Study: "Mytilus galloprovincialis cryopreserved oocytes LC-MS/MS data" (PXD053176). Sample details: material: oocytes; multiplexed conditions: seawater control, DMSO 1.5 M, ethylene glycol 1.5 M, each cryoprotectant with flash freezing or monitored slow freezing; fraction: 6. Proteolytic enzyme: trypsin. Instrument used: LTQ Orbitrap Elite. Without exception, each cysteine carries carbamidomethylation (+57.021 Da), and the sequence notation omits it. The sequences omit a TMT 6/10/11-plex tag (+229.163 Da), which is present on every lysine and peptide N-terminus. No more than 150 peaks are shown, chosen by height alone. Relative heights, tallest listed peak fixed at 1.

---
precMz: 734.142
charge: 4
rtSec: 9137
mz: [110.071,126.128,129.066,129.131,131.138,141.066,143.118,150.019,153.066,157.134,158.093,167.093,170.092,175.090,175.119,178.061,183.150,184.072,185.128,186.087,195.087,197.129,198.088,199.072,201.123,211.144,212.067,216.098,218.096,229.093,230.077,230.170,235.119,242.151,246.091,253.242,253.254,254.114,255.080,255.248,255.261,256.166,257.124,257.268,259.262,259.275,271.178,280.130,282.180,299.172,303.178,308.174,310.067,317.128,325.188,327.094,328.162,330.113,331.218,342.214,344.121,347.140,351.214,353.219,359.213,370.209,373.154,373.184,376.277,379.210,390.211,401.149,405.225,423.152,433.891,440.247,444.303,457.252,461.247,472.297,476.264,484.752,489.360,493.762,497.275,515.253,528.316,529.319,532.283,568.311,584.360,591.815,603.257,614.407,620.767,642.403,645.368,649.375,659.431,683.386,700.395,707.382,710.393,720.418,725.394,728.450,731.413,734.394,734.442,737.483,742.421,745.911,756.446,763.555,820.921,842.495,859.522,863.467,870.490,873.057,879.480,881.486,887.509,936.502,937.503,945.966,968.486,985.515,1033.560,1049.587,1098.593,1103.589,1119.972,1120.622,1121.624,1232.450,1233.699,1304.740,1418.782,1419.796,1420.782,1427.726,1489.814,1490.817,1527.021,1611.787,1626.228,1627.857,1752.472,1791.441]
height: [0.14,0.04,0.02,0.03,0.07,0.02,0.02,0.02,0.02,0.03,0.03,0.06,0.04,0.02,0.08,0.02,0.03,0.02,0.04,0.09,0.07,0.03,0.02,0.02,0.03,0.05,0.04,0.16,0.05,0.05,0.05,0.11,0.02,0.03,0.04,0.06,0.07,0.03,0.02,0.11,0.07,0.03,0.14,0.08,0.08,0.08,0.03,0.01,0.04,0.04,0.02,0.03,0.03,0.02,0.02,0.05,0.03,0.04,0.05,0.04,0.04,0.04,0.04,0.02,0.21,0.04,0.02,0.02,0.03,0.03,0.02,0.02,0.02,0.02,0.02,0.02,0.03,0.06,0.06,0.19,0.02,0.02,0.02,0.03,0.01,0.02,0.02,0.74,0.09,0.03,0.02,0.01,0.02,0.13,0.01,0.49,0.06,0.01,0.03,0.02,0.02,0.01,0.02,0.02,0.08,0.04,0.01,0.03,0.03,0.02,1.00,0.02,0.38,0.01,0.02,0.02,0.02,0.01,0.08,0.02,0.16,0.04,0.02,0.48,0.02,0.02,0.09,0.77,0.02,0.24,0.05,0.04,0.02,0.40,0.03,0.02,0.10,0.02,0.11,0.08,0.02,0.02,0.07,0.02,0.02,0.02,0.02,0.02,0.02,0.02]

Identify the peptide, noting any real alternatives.
#1 ELGLNNDITNMAGGAIALGHPLAASGAR 99%

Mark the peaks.
175.119  y1
303.178  y3
390.211  y4
461.247  y5
532.283  y6
645.368  y7
742.421  y8
879.480  y9
440.247  y9^2
936.502  y10
1049.587  y11
1120.622  y12
1233.699  y13
1304.740  y14
1418.782  y16
1489.814  y17
497.275  y17^3
359.213  b1
472.297  b2
529.319  b3
642.403  b4
756.446  b5
870.490  b6
985.515  b7
1098.593  b8
158.093  y1-NH3
373.184  y4-NH3
515.253  y6-NH3
725.394  y8-NH3
1103.589  y12-NH3
968.486  b7-NH3
1611.787  b14-H2O
331.218  a1
444.303  a2
614.407  a4
728.450  a5
842.495  a6
129.066  int. AG
157.134  int. AI-CO
167.093  int. GH-CO
183.150  int. PL-CO
185.128  int. AI
186.087  int. AGG
195.087  int. GH
198.088  int. TN-H2O
211.144  int. PL
216.098  int. TN
218.096  int. NM-CO
229.093  int. NN
230.077  int. ND
235.119  int. HP
242.151  int. GAI
246.091  int. NM
256.166  int. AIA
257.124  int. AGGA
282.180  int. PLA
299.172  int. GGAI
308.174  int. LGH
317.128  int. NMA
344.121  int. NND
347.140  int. TNM
353.219  int. PLAA
379.210  int. ALGH
405.225  int. LGHP
110.071  imm(H)
230.170  cleaved tag
126.128  tag reporter
129.131  tag reporter
131.138  tag reporter
937.503  y10+i
1121.624  y12+i
1419.796  y16+i
1490.817  y17+i

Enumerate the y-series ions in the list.
y1, y3, y4, y5, y6, y7, y8, y9, y10, y11, y12, y13, y14, y16 and y17.

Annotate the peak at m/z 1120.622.
The signal at m/z 1120.622 corresponds to y12, namely the last 12 residues (ALGHPLAASGAR), charge 1+.

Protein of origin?
Acetyl-CoA acyltransferase 2 (MGAL_10B023465, A0A8B6C5G7), residues 336 to 363; the same sequence is also encoded elsewhere (other genes: 1).